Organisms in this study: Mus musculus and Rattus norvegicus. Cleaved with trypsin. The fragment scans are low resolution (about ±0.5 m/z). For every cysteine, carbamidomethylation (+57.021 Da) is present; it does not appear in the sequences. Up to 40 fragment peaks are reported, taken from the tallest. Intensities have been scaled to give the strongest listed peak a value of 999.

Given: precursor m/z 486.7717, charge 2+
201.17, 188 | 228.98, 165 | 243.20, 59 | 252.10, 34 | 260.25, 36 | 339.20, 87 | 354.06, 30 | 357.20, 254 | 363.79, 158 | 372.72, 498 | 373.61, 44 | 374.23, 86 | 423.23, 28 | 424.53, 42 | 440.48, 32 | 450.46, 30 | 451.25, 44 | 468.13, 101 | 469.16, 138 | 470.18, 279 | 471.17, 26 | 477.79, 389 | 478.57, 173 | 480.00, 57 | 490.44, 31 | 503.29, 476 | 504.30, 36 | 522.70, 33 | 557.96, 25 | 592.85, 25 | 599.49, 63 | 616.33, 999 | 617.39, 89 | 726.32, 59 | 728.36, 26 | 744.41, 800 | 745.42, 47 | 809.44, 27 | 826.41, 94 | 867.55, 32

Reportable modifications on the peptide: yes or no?
Modifications to report: none.

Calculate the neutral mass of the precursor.
The expression (m/z − 1.00728) × 2 evaluates to 971.529 Da.

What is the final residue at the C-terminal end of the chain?
It is lysine (K).

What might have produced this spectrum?
#1 DLQIENLK 99%

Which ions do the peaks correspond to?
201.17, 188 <a2> | 228.98, 165 <b2> | 243.20, 59 <unassigned> | 252.10, 34 <y4++> | 260.25, 36 <y2> | 339.20, 87 <b3-H2O> | 354.06, 30 <unassigned> | 357.20, 254 <b3> | 363.79, 158 <y6-H2O++> | 372.72, 498 <y6++> | 373.61, 44 <unassigned> | 374.23, 86 <y3> | 423.23, 28 <unassigned> | 424.53, 42 <unassigned> | 440.48, 32 <unassigned> | 450.46, 30 <unassigned> | 451.25, 44 <unassigned> | 468.13, 101 <unassigned> | 469.16, 138 <unassigned> | 470.18, 279 <b4> | 471.17, 26 <b4 isotope> | 477.79, 389 <precursor-H2O++> | 478.57, 173 <unassigned> | 480.00, 57 <unassigned> | 490.44, 31 <unassigned> | 503.29, 476 <y4> | 504.30, 36 <y4 isotope> | 522.70, 33 <unassigned> | 557.96, 25 <unassigned> | 592.85, 25 <unassigned> | 599.49, 63 <unassigned> | 616.33, 999 <y5> | 617.39, 89 <y5 isotope> | 726.32, 59 <y6-H2O> | 728.36, 26 <unassigned> | 744.41, 800 <y6> | 745.42, 47 <y6 isotope> | 809.44, 27 <b7-NH3> | 826.41, 94 <b7> | 867.55, 32 <unassigned>

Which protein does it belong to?
Huntingtin-interacting protein 1-related protein (Hip1r, Q9JKY5, Mus musculus), residues 353 to 360 (other genes whose proteins hold it: 2).

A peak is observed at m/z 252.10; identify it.
m/z 252.10, ion y4++, the last 4 residues (ENLK), charge 2+.

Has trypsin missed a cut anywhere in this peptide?
Zero missed sites.

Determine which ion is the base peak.
The signal at m/z 616.33 is annotated y5: the last 5 residues (IENLK), charge 1+.